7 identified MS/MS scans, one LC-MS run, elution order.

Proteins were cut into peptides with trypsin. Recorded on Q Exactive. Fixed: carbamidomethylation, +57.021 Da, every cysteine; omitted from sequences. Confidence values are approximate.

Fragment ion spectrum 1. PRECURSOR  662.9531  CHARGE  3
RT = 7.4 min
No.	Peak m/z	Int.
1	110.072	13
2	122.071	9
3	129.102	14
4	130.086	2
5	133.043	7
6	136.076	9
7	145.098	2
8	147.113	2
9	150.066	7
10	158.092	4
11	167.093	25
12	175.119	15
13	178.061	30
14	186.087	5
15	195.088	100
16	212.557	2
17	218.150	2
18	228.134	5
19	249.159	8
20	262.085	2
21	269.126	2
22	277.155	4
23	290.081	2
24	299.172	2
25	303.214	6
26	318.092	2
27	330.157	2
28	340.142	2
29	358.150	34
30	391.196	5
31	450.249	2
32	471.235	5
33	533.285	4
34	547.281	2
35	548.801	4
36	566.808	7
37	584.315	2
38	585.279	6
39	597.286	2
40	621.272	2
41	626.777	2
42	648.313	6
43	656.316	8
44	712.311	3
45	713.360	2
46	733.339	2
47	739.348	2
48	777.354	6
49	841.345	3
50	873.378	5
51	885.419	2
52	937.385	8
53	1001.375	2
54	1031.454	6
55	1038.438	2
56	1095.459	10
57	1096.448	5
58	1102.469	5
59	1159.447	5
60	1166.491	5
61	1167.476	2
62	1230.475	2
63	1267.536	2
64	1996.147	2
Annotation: [(175.119, "y1 +R"), (303.214, "y2 +K"), (450.249, "y3 +M[Oxidation]"), (597.286, "y4 +M[Oxidation]"), (712.311, "y5 +D"), (841.345, "y6 +E"), (1001.375, "y7 +C"), (1159.447, "y9 +GT"), (1230.475, "y10 +A"), (195.088, "b2 +GH"), (358.150, "b3 +Y"), (471.235, "b4 +L"), (585.279, "b5 +N"), (656.316, "b6 +A"), (885.419, "b9 +TAG"), (158.092, "y1-NH3"), (533.285, "y4-CH4SO"), (648.313, "y5-CH4SO"), (777.354, "y6-CH4SO"), (937.385, "y7-CH4SO"), (1038.438, "y8-CH4SO"), (1095.459, "y9-CH4SO"), (1166.491, "y10-CH4SO"), (1267.536, "y11-CH4SO"), (340.142, "b3-H2O"), (739.348, "b7-H2O"), (167.093, "a2"), (330.157, "a3"), (186.087, "int(NA)"), (228.134, "int(LN)"), (249.159, "int(YL-CO)"), (262.085, "int(TC)"), (277.155, "int(YL)"), (290.081, "int(CE)"), (299.172, "int(LNA)"), (391.196, "int(YLN)"), (110.072, "imm(H)"), (133.043, "imm(C(cam))"), (136.076, "imm(Y)")]
Top candidate: GHYLNATAGTCEDM[Oxidation]M[Oxidation]KR (high, 99%)
PTMs: oxidation on M14 and oxidation on M15 | Calculated monoisotopic mass: 1985.8394 Da | Matched intensity: 73% | Residues whose order the peaks leave open: G1-H2

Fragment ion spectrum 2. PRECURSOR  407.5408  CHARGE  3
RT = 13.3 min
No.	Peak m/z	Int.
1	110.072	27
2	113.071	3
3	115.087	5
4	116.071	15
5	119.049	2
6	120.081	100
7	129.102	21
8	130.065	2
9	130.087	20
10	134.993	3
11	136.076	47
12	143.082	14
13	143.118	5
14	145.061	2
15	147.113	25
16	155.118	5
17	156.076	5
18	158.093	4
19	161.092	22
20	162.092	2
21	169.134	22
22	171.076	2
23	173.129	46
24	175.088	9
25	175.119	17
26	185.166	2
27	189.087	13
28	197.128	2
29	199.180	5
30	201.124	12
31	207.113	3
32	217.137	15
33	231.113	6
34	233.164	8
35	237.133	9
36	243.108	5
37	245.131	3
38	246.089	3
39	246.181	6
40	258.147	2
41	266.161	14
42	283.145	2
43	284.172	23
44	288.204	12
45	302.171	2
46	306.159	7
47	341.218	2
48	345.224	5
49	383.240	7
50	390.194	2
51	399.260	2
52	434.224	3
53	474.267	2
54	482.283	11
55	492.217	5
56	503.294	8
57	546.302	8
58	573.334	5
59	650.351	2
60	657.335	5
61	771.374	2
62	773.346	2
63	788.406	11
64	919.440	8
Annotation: [(147.113, "y1 +K"), (284.172, "y2 +H"), (383.240, "y3 +V"), (546.302, "y4 +Y"), (788.406, "y6 +NQ"), (919.440, "y7 +M"), (189.087, "b2 +TS"), (302.171, "b3 +L"), (129.102, "y1-H2O"), (130.087, "y1-NH3"), (266.161, "y2-H2O"), (657.335, "y5-NH3"), (771.374, "y6-NH3"), (171.076, "b2-H2O"), (161.092, "a2"), (110.072, "imm(H)"), (136.076, "imm(Y)")]
Top candidate: TSLMNQYVHK (high, 99%)
PTMs: none | Calculated monoisotopic mass: 1219.6019 Da | Matched intensity: 38% | Residues whose order the peaks leave open: T1-S2, N5-Q6

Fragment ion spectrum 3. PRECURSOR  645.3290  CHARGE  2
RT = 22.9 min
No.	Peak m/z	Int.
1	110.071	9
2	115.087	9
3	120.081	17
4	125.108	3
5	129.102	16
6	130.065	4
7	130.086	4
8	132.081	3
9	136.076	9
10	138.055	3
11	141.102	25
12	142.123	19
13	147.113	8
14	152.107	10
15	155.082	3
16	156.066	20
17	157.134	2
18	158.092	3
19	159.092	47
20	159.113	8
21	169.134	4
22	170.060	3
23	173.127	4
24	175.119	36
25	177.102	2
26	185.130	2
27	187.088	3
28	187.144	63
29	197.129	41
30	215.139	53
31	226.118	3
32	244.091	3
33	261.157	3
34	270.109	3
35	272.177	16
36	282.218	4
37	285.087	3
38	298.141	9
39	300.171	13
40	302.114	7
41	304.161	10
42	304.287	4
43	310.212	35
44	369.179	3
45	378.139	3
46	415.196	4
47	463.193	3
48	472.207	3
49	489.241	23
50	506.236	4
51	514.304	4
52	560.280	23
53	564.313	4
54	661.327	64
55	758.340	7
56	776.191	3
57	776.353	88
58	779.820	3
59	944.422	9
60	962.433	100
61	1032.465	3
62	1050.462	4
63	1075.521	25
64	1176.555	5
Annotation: [(175.119, "y1 +R"), (304.161, "y2 +E"), (489.241, "y4 +GQ"), (560.280, "y5 +A"), (661.327, "y6 +T"), (776.353, "y7 +D"), (962.433, "y8 +W"), (1075.521, "y9 +I"), (1176.555, "y10 +T"), (215.139, "b2 +LT"), (514.304, "b4 +IW"), (158.092, "y1-NH3"), (415.196, "y3-NH3"), (758.340, "y7-H2O"), (944.422, "y8-H2O"), (197.129, "b2-H2O"), (310.212, "b3-H2O"), (187.144, "a2"), (272.177, "int(IW-CO)"), (300.171, "int(IW)"), (302.114, "int(WD)"), (159.092, "imm(W)")]
Top candidate: LTIWDTAGQER (high, 99%)
PTMs: none | Calculated monoisotopic mass: 1288.6412 Da | Matched intensity: 72% | Residues whose order the peaks leave open: G8-Q9

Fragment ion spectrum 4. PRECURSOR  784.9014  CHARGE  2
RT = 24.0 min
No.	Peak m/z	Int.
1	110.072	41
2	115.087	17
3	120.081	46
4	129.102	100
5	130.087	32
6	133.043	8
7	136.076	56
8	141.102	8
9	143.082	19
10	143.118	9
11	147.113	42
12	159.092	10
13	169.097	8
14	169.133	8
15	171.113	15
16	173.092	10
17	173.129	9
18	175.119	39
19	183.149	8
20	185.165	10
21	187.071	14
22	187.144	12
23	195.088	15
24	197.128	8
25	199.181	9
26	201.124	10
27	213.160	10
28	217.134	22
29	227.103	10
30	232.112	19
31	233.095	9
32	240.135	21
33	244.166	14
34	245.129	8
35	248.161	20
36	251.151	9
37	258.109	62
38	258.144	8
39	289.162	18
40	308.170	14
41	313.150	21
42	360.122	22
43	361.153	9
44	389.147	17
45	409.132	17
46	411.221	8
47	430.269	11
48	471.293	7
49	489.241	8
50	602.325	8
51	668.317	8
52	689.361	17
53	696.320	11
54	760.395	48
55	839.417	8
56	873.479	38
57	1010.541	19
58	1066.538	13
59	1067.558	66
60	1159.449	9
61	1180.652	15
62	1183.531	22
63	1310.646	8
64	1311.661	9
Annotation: [(175.119, "y1 +R"), (289.162, "y2 +N"), (489.241, "y4 +AE"), (602.325, "y5 +L"), (689.361, "y6 +S"), (760.395, "y7 +A"), (873.479, "y8 +L"), (1010.541, "y9 +H"), (1067.558, "y10 +G"), (1180.652, "y11 +I"), (187.071, "b2 +AD"), (258.109, "b3 +A"), (389.147, "b4 +M"), (696.320, "b7 +IGH"), (361.153, "a4"), (668.317, "a7"), (308.170, "int(IGH)"), (110.072, "imm(H)")]
Top candidate: ADAMIGHLASLAENR (fairly high, 90%)
PTMs: none | Calculated monoisotopic mass: 1567.7777 Da | Matched intensity: 37% | Residues whose order the peaks leave open: A1-D2, A12-E13

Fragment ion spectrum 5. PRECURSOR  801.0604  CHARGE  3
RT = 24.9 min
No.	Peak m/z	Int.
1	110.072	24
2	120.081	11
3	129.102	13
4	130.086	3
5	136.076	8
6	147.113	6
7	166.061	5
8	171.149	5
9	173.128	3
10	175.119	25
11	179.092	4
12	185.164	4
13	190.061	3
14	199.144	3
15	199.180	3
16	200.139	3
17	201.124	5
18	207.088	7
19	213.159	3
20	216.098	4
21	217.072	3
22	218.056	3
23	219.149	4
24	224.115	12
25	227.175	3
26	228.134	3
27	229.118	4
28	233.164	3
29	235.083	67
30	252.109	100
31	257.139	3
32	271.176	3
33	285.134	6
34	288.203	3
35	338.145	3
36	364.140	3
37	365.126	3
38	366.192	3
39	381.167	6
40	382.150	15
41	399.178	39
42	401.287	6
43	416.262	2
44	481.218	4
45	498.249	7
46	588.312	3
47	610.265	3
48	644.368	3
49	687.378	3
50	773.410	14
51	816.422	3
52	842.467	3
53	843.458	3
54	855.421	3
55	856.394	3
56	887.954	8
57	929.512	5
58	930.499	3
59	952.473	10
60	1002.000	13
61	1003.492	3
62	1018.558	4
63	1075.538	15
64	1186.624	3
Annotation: [(175.119, "y1 +R"), (288.203, "y2 +I"), (401.287, "y3 +L"), (644.368, "y5 +NE"), (773.410, "y13++"), (887.954, "y16++ +GGD"), (952.473, "y17++ +E"), (1002.000, "y18++ +V"), (1075.538, "y19++ +F"), (252.109, "b2 +NH"), (399.178, "b3 +F"), (498.249, "b4 +V"), (271.176, "y2-NH3"), (235.083, "b2-NH3"), (381.167, "b3-H2O"), (382.150, "b3-NH3"), (481.218, "b4-NH3"), (610.265, "b5-NH3"), (224.115, "a2"), (199.180, "int(LI-CO)"), (200.139, "int(IN-CO)"), (201.124, "int(VE-CO)"), (227.175, "int(LI)"), (228.134, "int(IN)"), (229.118, "int(VE)"), (257.139, "int(HF-CO)"), (285.134, "int(HF)"), (110.072, "imm(H)"), (120.081, "imm(F)")]
Top candidate: NHFVEGGDAGNRENFINELIR (high, 99%)
PTMs: none | Calculated monoisotopic mass: 2400.1571 Da | Matched intensity: 75% | Residues whose order the peaks leave open: N1-H2, G6-D8, A9-I16, N17-E18

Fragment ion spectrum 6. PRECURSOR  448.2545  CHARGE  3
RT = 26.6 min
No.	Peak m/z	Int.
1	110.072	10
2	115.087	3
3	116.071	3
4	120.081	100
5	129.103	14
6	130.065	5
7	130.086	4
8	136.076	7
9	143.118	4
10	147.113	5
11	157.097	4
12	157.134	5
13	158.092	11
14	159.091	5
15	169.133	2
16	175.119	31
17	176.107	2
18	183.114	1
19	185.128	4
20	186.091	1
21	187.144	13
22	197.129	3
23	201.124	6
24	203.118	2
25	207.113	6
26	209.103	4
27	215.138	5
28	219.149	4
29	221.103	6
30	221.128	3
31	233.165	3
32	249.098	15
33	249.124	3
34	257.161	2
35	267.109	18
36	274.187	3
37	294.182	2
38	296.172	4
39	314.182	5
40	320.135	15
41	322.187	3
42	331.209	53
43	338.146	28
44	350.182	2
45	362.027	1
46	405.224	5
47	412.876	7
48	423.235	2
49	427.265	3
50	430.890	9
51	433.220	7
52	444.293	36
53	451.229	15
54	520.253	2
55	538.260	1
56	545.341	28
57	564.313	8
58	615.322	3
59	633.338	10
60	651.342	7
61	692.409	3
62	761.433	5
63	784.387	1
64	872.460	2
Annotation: [(175.119, "y1 +R"), (274.187, "y2 +V"), (331.209, "y3 +G"), (444.293, "y4 +L"), (545.341, "y5 +T"), (692.409, "y6 +F"), (267.109, "b2 +EH"), (338.146, "b3 +A"), (451.229, "b4 +L"), (564.313, "b5 +L"), (651.342, "b6 +S"), (158.092, "y1-NH3"), (257.161, "y2-NH3"), (314.182, "y3-NH3"), (427.265, "y4-NH3"), (761.433, "y7-H2O"), (249.098, "b2-H2O"), (320.135, "b3-H2O"), (433.220, "b4-H2O"), (633.338, "b6-H2O"), (423.235, "a4"), (129.103, "int(GV-CO)"), (157.097, "int(GV)"), (157.134, "int(AL-CO)"), (183.114, "int(LS-H2O)"), (185.128, "int(AL)"), (187.144, "int(TL-CO)"), (197.129, "int(TL-H2O)"), (201.124, "int(LS)"), (209.103, "int(HA)"), (215.138, "int(TL)"), (221.128, "int(FT-CO)"), (249.124, "int(FT)"), (322.187, "int(HAL)"), (110.072, "imm(H)"), (120.081, "imm(F)")]
Top candidate: EHALLSFTLGVR (high, 99%)
PTMs: none | Calculated monoisotopic mass: 1341.7405 Da | Matched intensity: 83% | Residues whose order the peaks leave open: E1-H2

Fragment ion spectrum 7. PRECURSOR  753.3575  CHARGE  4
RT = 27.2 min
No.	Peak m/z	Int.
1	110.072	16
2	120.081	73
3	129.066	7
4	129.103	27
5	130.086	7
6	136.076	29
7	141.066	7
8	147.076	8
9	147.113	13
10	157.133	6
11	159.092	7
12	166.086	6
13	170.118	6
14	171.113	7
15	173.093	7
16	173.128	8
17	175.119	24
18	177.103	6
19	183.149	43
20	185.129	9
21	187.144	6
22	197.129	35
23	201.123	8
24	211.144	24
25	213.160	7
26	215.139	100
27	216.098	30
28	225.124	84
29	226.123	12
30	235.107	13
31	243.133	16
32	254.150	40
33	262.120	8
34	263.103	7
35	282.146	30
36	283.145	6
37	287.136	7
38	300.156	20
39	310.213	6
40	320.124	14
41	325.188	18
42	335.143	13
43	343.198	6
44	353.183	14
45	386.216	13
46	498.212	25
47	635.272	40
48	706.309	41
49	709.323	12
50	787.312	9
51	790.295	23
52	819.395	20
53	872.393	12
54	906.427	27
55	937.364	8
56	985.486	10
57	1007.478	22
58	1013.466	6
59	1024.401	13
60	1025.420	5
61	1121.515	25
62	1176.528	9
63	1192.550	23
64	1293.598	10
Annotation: [(175.119, "y1 +R"), (498.212, "y3 +YC"), (635.272, "y4 +H"), (706.309, "y5 +A"), (819.395, "y6 +L"), (906.427, "y7 +S"), (1007.478, "y8 +T"), (1121.515, "y9 +N"), (1192.550, "y10 +A"), (1293.598, "y11 +T"), (243.133, "b2 +EL"), (300.156, "b3 +G"), (225.124, "b2-H2O"), (282.146, "b3-H2O"), (353.183, "b4-H2O"), (215.139, "a2"), (129.066, "int(GA)"), (157.133, "int(LA-CO)"), (171.113, "int(LG)"), (173.093, "int(TA)"), (173.128, "int(SL-CO)"), (183.149, "int(PI-CO)"), (185.129, "int(LA)"), (201.123, "int(SL)"), (211.144, "int(PI)"), (213.160, "int(IV)"), (216.098, "int(NT)"), (262.120, "int(GGF)"), (287.136, "int(TAN)"), (310.213, "int(PIV)"), (110.072, "imm(H)"), (120.081, "imm(F)"), (136.076, "imm(Y)")]
Top candidate: ELGAPIVM[Oxidation]HDYLTGGFTANTSLAHYCR (high, 98%)
PTMs: oxidation on M8 | Calculated monoisotopic mass: 3009.4113 Da | Matched intensity: 68% | Residues whose order the peaks leave open: E1-L2, A4-F16, Y25-C26